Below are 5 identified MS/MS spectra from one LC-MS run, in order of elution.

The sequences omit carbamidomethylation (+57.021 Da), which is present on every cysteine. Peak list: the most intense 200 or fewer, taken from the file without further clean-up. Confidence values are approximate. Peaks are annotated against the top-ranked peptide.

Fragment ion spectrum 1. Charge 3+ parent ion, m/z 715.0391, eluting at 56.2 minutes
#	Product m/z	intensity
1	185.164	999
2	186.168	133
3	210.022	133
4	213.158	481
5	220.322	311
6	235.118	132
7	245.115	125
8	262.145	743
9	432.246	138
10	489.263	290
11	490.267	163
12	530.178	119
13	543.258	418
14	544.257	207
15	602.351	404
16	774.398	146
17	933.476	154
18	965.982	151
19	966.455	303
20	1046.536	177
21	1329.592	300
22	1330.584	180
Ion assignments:
y2	262.145
y4	432.246
y5	489.263
y6	602.351
y8	774.398
y20(2+)	965.982
b2	213.158
y2-NH3	245.115
a2	185.164
a2 isotope	186.168
y5 isotope	490.267
Putative peptide: IVAGTGTIDRDGNVGDIGGIDK
Match probability: 0.90
Other possibilities: nothing close
Mods: none
Protein's organism: Streptococcus pneumoniae
Neutral mass: 2142.095 Da

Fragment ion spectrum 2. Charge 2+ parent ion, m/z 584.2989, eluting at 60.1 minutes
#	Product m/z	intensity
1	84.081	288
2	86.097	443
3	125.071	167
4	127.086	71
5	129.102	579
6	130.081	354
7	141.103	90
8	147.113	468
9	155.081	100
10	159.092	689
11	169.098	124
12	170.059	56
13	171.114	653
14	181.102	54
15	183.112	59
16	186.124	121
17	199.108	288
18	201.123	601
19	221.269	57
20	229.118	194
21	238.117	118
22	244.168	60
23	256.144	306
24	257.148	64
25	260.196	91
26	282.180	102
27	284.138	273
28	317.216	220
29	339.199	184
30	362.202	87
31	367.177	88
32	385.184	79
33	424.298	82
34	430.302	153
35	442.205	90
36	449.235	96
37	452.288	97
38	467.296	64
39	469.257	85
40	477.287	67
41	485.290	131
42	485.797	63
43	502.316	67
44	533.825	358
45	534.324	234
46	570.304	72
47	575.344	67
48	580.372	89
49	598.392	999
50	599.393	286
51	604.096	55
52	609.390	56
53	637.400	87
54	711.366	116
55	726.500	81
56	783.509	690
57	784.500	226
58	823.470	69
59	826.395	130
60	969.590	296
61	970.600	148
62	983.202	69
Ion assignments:
y1	147.113
y3	362.202
y4	449.235
y6	711.366
y7	826.395
b2	229.118
y1-H2O	129.102
a2	201.123
K-NH3 immonium	84.081
L/I immonium	86.097
Putative peptide: DLIDYVSSQK
Match probability: 0.99
Other possibilities: nothing close
Mods: none
Protein's organism: Streptococcus pneumoniae
Neutral mass: 1166.583 Da

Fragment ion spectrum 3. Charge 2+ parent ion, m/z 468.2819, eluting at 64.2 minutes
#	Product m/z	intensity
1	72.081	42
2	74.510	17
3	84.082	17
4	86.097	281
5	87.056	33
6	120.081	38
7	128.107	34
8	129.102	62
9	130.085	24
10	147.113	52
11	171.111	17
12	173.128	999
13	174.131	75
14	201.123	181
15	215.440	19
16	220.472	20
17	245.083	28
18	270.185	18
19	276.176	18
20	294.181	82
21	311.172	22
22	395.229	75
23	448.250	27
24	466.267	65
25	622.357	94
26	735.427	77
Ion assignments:
y1	147.113
y2	294.181
y3	395.229
y4	466.267
y6	622.357
b2	201.123
y1-H2O	129.102
y1-NH3	130.085
a2	173.128
internal-LG	171.111
V immonium	72.081
L/I immonium	86.097
F immonium	120.081
a2 isotope	174.131
Putative peptide: SILGVATFK
Match probability: 0.99
Other possibilities: nothing close
Mods: none
Protein's organism: Streptococcus pneumoniae
Neutral mass: 934.549 Da

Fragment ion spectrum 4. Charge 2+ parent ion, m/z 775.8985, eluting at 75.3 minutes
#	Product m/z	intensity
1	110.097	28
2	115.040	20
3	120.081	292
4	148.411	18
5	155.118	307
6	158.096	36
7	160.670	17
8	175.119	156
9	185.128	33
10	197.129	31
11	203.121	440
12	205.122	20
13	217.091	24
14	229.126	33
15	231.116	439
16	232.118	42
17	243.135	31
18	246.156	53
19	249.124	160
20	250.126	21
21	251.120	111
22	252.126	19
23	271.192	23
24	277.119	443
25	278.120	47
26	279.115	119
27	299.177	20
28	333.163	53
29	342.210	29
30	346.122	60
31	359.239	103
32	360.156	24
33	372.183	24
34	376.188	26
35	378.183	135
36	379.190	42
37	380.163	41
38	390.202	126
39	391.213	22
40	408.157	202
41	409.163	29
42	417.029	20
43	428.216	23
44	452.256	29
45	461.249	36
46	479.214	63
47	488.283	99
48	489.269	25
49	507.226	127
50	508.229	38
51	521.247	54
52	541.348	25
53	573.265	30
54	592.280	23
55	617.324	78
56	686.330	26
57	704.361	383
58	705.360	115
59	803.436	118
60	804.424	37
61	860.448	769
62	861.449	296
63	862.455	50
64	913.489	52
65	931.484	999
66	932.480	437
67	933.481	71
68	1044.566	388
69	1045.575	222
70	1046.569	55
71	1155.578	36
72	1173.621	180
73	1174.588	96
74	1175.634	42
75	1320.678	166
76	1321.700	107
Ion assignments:
y1	175.119
y2	246.156
y3	359.239
y4	488.283
y5	617.324
y6	704.361
y8	860.448
y9	931.484
y10	1044.566
y11	1173.621
y12	1320.678
b2	231.116
b3	378.183
b4	507.226
y3-NH3	342.210
a2	203.121
internal-IA	185.128
internal-EI	243.135
internal-FE-CO	249.124
internal-MF-CO	251.120
internal-FE	277.119
internal-MF	279.115
internal-SEE	346.122
internal-FEI	390.202
internal-MFE	408.157
F immonium	120.081
b2 isotope	232.118
internal-FE-CO isotope	250.126
internal-MF-CO isotope	252.126
internal-FE isotope	278.120
b3 isotope	379.190
internal-MFE isotope	409.163
b4 isotope	508.229
y6 isotope	705.360
y8 isotope	861.449
y8 2nd isotope	862.455
y9 isotope	932.480
y9 2nd isotope	933.481
y10 isotope	1045.575
Putative peptide: VMFEIAGVSEEIAR
Match probability: 0.99
Other possibilities: nothing close
Mods: none
Protein's organism: Streptococcus pneumoniae
Neutral mass: 1549.782 Da

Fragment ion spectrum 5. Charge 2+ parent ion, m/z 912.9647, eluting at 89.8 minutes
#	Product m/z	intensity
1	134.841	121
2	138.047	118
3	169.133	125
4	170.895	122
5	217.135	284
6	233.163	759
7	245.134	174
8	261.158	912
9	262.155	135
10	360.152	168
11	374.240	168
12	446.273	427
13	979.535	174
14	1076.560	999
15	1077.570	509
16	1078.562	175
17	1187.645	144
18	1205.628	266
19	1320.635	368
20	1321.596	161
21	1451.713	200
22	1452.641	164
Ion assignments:
y2	262.155
y4	446.273
y9	979.535
y10	1076.560
y11	1205.628
y12	1320.635
b2	261.158
b3	374.240
a2	233.163
y10 isotope	1077.570
Putative peptide: IFLMDEPFSALDAISR
Match probability: 0.99
Other possibilities: nothing close
Mods: none
Protein's organism: Streptococcus pneumoniae
Neutral mass: 1823.915 Da

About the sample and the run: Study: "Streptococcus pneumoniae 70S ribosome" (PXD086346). Organism of origin: Streptococcus pneumoniae TIGR4. Protease for the digest: trypsin. Instrument = Q Exactive HF.